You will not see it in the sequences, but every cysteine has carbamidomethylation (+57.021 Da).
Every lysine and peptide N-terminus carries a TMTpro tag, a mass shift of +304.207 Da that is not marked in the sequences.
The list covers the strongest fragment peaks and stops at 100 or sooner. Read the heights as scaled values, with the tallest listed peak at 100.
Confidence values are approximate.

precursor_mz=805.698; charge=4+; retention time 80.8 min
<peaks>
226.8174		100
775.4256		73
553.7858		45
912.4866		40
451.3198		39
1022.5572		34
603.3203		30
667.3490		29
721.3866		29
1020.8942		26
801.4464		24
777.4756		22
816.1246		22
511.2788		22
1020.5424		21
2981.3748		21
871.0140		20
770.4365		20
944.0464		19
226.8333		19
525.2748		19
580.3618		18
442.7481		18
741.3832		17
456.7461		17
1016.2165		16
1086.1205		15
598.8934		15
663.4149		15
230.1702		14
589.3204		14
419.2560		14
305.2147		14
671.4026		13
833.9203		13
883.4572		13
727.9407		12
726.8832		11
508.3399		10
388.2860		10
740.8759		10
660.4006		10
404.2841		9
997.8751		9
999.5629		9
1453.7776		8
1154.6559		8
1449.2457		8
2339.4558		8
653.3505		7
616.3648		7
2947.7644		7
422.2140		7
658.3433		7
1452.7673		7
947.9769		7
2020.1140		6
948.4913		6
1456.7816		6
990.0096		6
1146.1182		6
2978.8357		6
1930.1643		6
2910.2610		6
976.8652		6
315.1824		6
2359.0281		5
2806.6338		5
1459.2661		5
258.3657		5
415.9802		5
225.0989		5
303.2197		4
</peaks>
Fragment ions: 305.2147 -> cleaved tag | 419.2560 -> b1 | 422.2140 -> internal HGVQ | 451.3198 -> y1 | 456.7461 -> b5++ | 525.2748 -> b6++ | 553.7858 -> b7++ | 580.3618 -> y2 | 598.8934 -> y5++ | 603.3203 -> b8++ | 658.3433 -> b9-H2O++ | 660.4006 -> b3 | 663.4149 -> y6++ | 667.3490 -> b9++ | 727.9407 -> y7++ | 775.4256 -> b4 | 777.4756 -> y8++ | 801.4464 -> prec-NH3++++ | 833.9203 -> b11++ | 883.4572 -> b12++ | 912.4866 -> b5 | 944.0464 -> y10++ | 947.9769 -> b13++ | 999.5629 -> y11-NH3++ | 1086.1205 -> y13++ | 1154.6559 -> y14++
Best candidate: NIQDHHGVQFWVEEALKEK (secure, 99%)
Bonds covered: 14 of 18
Observed mass: 3218.763 Da

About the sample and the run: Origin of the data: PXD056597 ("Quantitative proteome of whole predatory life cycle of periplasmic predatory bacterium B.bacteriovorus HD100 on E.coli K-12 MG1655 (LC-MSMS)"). The sample derives from Bdellovibrio bacteriovorus HD100. Sample details: strain: HD100 and K-12 MG1655; material: cell pellet; genotype: wild type; medium: Ca/HEPES buffer. Cleaved with trypsin. Data were collected on Orbitrap Fusion Lumos.